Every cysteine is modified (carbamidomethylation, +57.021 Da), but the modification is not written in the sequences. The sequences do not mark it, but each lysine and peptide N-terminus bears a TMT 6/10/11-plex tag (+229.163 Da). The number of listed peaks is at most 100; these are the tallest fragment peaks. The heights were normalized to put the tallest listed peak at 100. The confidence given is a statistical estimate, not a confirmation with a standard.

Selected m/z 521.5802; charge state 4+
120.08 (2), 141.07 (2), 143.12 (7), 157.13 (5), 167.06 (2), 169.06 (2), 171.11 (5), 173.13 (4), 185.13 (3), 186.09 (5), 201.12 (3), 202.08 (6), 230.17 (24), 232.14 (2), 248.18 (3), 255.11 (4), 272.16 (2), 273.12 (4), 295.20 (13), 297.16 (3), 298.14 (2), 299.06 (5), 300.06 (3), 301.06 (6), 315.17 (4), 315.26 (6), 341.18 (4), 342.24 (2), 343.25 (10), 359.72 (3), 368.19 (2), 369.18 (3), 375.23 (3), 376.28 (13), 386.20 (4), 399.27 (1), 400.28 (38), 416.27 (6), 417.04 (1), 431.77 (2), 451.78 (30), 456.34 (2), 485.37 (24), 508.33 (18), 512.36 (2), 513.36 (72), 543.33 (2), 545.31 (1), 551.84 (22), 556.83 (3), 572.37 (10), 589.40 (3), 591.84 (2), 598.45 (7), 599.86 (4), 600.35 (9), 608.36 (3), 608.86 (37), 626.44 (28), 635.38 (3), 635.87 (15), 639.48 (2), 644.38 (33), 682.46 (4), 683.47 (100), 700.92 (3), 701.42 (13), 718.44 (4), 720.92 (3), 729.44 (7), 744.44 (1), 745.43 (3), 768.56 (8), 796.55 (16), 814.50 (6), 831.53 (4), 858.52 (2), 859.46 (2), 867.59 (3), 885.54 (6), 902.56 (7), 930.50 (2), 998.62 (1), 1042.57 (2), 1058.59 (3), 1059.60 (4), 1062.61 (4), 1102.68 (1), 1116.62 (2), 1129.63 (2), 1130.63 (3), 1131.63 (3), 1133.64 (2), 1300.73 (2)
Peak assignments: 376.28 (y1) | 589.40 (y3) | 295.20 (y3^2+) | 718.44 (y4) | 359.72 (y4^2+) | 831.53 (y5) | 416.27 (y5^2+) | 902.56 (y6) | 451.78 (y6^2+) | 508.33 (y7^2+) | 1102.68 (y8) | 551.84 (y8^2+) | 608.86 (y9^2+) | 644.38 (y10^2+) | 700.92 (y11^2+) | 729.44 (y12^2+) | 343.25 (b1) | 400.28 (b2) | 513.36 (b3) | 626.44 (b4) | 683.47 (b5) | 796.55 (b6) | 867.59 (b7) | 572.37 (y3-NH3) | 701.42 (y4-NH3) | 814.50 (y5-NH3) | 885.54 (y6-NH3) | 998.62 (y7-NH3) | 543.33 (y8-NH3^2+) | 599.86 (y9-H2O^2+) | 600.35 (y9-NH3^2+) | 635.38 (y10-H2O^2+) | 635.87 (y10-NH3^2+) | 720.92 (y12-NH3^2+) | 315.26 (a1) | 485.37 (a3) | 598.45 (a4) | 768.56 (a6) | 143.12 (internal GL-CO) | 157.13 (internal LA-CO) | 171.11 (internal GL) | 173.13 (internal SL-CO) | 185.13 (internal LA) | 186.09 (internal AN) | 201.12 (internal SL) | 202.08 (internal NS) | 255.11 (internal ANS-H2O) | 272.16 (internal SLA) | 273.12 (internal ANS) | 297.16 (internal NSL-H2O) | 315.17 (internal NSL) | 386.20 (internal LANS) | 230.17 (cleaved tag)
Best candidate: LGLLGLANSLAIEGRK
Reliability: secure, 99%
Could also be: n/a
Modified residues: only the fixed ones
Share of listed intensity explained: 87%
Backbone bonds with an ion: 14 of 15
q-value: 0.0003
Protein: Peroxisomal multifunctional enzyme type 2 (HSD17B4, P51659)
Position in protein: 169-184
Residues whose order the peaks leave open: G14-R15

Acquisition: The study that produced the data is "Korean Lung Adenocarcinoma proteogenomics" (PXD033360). In terms of species, the sample is from Homo sapiens. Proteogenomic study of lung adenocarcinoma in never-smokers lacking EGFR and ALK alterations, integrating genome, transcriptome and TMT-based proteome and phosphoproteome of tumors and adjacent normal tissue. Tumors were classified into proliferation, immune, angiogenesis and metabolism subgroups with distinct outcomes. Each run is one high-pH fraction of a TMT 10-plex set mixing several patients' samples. Sample details: material: lung tissue; clinical group: never-smoker lung adenocarcinoma without EGFR or ALK alteration; extract: tryptic peptides, high-pH reversed-phase fraction, global proteome; fraction: 11. The peptides come from proteins digested with trypsin. How were the spectra acquired? On Q Exactive, using HCD.